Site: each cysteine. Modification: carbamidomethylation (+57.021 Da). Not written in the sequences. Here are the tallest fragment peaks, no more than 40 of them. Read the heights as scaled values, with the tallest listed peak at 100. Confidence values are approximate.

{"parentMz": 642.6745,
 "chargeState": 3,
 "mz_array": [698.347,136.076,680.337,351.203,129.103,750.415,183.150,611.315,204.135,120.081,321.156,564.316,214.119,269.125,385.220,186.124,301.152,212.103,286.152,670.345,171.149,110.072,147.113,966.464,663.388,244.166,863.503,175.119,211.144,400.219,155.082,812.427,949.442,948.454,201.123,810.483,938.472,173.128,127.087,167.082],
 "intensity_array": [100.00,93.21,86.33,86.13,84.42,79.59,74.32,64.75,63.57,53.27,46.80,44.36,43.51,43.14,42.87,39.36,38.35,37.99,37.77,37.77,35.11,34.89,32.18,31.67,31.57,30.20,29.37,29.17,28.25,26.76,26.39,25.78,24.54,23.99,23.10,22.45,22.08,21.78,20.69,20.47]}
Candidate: ERVPESPNGPLSVNVFGK
Conf.: near certain
Error: +0.5 ppm; Share of listed intensity explained: 80%; From protein: Dihydroorotate reductase PyrE (NCU06532, Q7S895); Position in protein: 138-155; Precursor neutral mass: 1925.002 Da; Order not shown by the fragments: E1-R2, P4-E5, P7-G9, N14-V15
Assigned peaks:
147.113: y1 +K
204.135: y2 +G
351.203: y3 +F
564.316: y5 +NV
663.388: y6 +V
750.415: y7 +S
863.503: y8 +L
286.152: b2 +ER
385.220: b3 +V
611.315: b5 +PE
698.347: b6 +S
966.464: b9 +PNG
129.103: y1-H2O
186.124: y2-H2O
812.427: y16-NH3^2
269.125: b2-NH3
680.337: b6-H2O
948.454: b9-H2O
949.442: b9-NH3
938.472: a9
127.087: internal-GP-CO
155.082: internal-GP
173.128: internal-LS-CO
183.150: internal-PL-CO
201.123: internal-LS
211.144: internal-PL
212.103: internal-PN
214.119: internal-VN
301.152: internal-SVN
400.219: internal-SVNV
120.081: Imm-F

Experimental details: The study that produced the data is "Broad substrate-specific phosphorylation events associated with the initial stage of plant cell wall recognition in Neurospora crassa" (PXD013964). The material is from Neurospora crassa. Conditions of this sample: strain: FGSC 2489; genotype: wild type; medium: Vogel's salts, pre-grown on 2% sucrose; treatment: D-galacturonic acid + L-rhamnose; dose: 1 mM each; time: 2 minute. Digest: trypsin. Spectra were acquired on Q Exactive.